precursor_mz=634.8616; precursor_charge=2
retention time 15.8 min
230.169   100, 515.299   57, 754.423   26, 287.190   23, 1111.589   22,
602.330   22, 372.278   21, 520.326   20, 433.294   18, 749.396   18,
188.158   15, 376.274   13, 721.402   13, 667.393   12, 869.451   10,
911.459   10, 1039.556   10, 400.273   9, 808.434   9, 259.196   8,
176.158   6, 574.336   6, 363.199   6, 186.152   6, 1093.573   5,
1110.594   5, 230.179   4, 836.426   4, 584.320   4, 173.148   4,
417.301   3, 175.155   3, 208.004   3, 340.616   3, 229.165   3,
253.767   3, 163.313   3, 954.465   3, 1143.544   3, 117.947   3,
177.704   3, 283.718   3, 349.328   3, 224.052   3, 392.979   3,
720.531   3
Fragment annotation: 376.274 (y1 +K[TMT6plex]), 433.294 (y2 +G), 520.326 (y3 +S), 667.393 (y4 +F), 754.423 (y5 +S), 869.451 (y6 +D), 287.190 (b1 +[TMT6plex]-G), 400.273 (b2 +L), 515.299 (b3 +D), 602.330 (b4 +S), 749.396 (b5 +F), 836.426 (b6 +S), 584.320 (b4-H2O), 259.196 (a1), 372.278 (a2), 574.336 (a4), 721.402 (a5), 808.434 (a6), 230.169 (intact tag)
Ranking:
#1 [TMT6plex]-GLDSFSGK[TMT6plex]: confident, 99%
Mods: a TMT 6/10/11-plex tag on the N-terminus and a TMT 6/10/11-plex tag on K8 | Elemental formula: C51[13C]8H95N11[15N]2O17 | Intensity explained: 74% | Cleavages seen: 7 of 7 | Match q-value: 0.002 | Precursor neutral mass: 1267.709 Da

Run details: The digest was prepared with trypsin. Fragmentation was done with HCD.